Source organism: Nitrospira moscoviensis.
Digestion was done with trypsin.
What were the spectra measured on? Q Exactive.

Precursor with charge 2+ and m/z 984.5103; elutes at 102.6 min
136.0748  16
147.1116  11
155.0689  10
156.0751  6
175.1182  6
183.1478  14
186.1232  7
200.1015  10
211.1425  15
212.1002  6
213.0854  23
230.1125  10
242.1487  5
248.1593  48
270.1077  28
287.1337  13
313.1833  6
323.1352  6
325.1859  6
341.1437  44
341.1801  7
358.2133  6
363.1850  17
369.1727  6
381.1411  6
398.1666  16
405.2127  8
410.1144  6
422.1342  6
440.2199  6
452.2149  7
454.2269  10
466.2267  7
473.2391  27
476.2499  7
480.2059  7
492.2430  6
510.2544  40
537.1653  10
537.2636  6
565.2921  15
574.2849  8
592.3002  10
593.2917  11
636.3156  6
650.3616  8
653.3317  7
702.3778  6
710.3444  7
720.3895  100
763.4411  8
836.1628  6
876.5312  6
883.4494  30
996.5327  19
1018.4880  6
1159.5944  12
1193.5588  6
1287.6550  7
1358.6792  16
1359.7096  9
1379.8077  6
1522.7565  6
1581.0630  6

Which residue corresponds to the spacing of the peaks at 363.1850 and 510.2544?
The distance between the peaks is 147.0694, which fits the residue mass of phenylalanine (F), 147.0684.

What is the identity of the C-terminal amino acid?
Lysine (K)

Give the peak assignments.
136.0748 → imm. Y
147.1116 → y1
183.1478 → int PI-CO
200.1015 → int AQ
211.1425 → int PI
213.0854 → int PD
242.1487 → int QL
248.1593 → y2
270.1077 → int GPD
313.1833 → int QLA
341.1437 → int PDQ
341.1801 → a4
363.1850 → y3
369.1727 → b4
398.1666 → int GPDQ
405.2127 → int QYL
454.2269 → int PDQL
473.2391 → int PIFD
476.2499 → int LAQY
480.2059 → b5-NH3
492.2430 → y4-H2O
510.2544 → y4
537.2636 → int YLYP
574.2849 → int PIFDT
592.3002 → b6-H2O
593.2917 → b6-NH3
702.3778 → y6-H2O
720.3895 → y6
883.4494 → y7
996.5327 → y8
1159.5944 → y9
1287.6550 → y10
1358.6792 → y11

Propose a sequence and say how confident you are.
#1 VGPDQLAQYLYPIFDTK (strong)